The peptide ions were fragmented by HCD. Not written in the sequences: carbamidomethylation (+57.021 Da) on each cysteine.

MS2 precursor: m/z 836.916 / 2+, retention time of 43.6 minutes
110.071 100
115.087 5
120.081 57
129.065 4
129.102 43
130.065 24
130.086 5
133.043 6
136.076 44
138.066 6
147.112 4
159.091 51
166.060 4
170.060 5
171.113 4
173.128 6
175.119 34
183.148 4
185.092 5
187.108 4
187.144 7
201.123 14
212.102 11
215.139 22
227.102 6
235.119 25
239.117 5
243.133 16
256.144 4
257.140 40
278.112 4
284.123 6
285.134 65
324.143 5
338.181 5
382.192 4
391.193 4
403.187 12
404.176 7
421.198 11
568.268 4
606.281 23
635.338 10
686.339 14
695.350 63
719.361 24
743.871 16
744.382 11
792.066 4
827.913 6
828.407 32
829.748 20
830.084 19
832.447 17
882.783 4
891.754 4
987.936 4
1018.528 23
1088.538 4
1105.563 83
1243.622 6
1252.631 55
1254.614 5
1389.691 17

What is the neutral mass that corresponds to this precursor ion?
1671.817 Da, the result of (m/z minus 1.00728) times 2.

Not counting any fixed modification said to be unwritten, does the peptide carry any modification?
No modification to report.

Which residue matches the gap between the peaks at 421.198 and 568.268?
Between the peaks lies a gap of 147.070, matching phenylalanine (F), for which the residue mass is 147.068.

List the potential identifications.
WPHFSWLLSQSER (secure, 99%)

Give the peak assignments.
175.12 = y1; 391.19 = y3; 606.28 = y5; 719.36 = y6; 832.45 = y7; 1018.53 = y8; 1105.56 = y9; 1252.63 = y10; 1389.69 = y11; 695.35 = y11++; 743.87 = y12++; 421.20 = b3; 568.27 = b4; 1088.54 = y9-NH3; 686.34 = y11-H2O++; 403.19 = b3-H2O; 256.14 = a2; 827.91 = precursor-H2O++; 828.41 = precursor-NH3++; 173.13 = internal-LS-CO; 201.12 = internal-LS; 235.12 = internal-PH; 257.14 = internal-HF-CO; 285.13 = internal-HF; 110.07 = H immonium; 120.08 = F immonium; 159.09 = W immonium

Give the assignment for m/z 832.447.
Identity of m/z 832.447: y7 - the last 7 residues (LLSQSER), charge 1+.

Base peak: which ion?
That peak, m/z 110.071, is H immonium: the immonium ion of histidine.